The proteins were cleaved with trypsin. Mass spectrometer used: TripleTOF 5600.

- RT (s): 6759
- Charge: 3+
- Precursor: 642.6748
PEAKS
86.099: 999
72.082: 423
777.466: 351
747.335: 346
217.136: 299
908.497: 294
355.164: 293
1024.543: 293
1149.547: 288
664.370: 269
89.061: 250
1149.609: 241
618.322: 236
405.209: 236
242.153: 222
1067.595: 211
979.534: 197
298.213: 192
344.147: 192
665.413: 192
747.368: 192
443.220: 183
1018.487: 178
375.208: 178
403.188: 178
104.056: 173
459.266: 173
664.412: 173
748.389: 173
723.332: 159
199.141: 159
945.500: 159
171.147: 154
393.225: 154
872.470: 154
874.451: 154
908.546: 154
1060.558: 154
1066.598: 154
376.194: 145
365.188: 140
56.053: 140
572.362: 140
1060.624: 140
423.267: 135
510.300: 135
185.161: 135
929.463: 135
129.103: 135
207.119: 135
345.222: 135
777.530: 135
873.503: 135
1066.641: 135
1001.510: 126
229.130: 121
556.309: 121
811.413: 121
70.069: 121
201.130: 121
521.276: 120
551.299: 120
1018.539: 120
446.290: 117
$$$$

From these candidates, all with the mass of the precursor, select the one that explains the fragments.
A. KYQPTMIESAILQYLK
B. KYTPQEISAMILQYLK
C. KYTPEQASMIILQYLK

B, peptide KYTPQEISAMILQYLK. Counting the matched b and y ions gives 6 for A, 12 for B and 7 for C.

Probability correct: 99%
Annotated peaks: 86.10 (immonium L/I) | 129.10 (y1-H2O) | 355.16 (internal PQE) | 365.19 (b6-H2O++) | 375.21 (b3-H2O) | 376.19 (b3-NH3) | 393.23 (b3) | 405.21 (internal LQY) | 423.27 (y3) | 551.30 (y4) | 618.32 (b5) | 664.41 (y5) | 747.37 (b6) | 777.47 (y6) | 908.55 (y7) | 929.46 (b8-H2O) | 979.53 (y8) | 1001.51 (b9-NH3) | 1018.54 (b9) | 1066.60 (y9) | 1149.55 (b10)